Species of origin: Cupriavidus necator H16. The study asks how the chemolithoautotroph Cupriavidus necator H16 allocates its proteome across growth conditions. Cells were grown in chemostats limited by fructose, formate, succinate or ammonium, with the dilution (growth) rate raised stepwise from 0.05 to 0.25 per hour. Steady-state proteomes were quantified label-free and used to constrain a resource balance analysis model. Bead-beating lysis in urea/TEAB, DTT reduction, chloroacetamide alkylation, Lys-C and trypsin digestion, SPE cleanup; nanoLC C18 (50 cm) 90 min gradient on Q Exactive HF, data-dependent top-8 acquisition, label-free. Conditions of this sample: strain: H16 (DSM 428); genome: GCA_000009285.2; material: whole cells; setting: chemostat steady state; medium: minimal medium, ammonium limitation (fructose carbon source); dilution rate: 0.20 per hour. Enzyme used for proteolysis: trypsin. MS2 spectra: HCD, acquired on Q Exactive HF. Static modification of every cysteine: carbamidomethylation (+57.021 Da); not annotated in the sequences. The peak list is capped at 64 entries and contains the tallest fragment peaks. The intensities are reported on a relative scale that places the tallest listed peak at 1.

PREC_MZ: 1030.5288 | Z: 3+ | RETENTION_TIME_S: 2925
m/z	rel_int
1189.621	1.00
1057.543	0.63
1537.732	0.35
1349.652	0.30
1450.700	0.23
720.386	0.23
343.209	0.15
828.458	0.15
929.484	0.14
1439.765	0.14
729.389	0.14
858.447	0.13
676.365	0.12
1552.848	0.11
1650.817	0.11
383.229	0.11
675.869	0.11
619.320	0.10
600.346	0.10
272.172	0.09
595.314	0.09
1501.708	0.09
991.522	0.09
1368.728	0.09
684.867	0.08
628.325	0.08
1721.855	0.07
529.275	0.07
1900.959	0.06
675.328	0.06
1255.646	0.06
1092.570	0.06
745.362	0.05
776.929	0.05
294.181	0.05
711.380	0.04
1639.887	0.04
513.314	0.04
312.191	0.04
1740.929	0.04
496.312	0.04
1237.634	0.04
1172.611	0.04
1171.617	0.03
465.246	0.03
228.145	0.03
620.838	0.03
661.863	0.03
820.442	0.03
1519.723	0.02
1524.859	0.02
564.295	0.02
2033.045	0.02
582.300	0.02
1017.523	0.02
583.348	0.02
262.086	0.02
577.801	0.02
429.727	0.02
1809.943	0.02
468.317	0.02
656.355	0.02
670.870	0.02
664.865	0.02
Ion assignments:
1189.621	y11
1057.543	b9
1537.732	y14
1349.652	y12
1450.700	y13
720.386	b13++
343.209	y3
828.458	y8
929.484	b8
1439.765	b13
729.389	y7
858.447	b7
676.365	b12-H2O++ isotope
1552.848	b14
1650.817	y15
383.229	PTLA internal
675.869	b12-H2O++
619.320	b11-H2O++
600.346	y6
272.172	y2
595.314	y11++
991.522	y9
1368.728	b12
684.867	b12++
628.325	b11++
1721.855	y16
529.275	b9++
1900.959	b17
675.328	y12++
1255.646	b11
1092.570	y10
745.362	b6
776.929	b14++
294.181	PTL-H2O internal
711.380	y7-H2O
1639.887	b15
513.314	y5
312.191	PTL internal
1740.929	b16
496.312	PTLAL internal
1237.634	b11-H2O
1172.611	y11-H2O isotope
1171.617	y11-H2O
465.246	b8++
228.145	b2
820.442	b15++
1519.723	y14-H2O
1524.859	a14
2033.045	y19
582.300	b5
583.348	PTLALS internal
262.086	TC internal
577.801	b10++
429.727	b7++
Ranked matches: {"ARPEQYIAQPTLALSTCPTYVESGIAPR": "secure"}
Calculated mass: 3088.5652 Da
Precursor mass error: -0.2 ppm
Intensity explained: 96%
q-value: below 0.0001
From protein: Circularly permuted type 2 ATP-grasp protein (H16_A1180, Q0KCF0)
Residues: 415-442
Taxon: Cupriavidus necator
Neutral mass: 3088.565 Da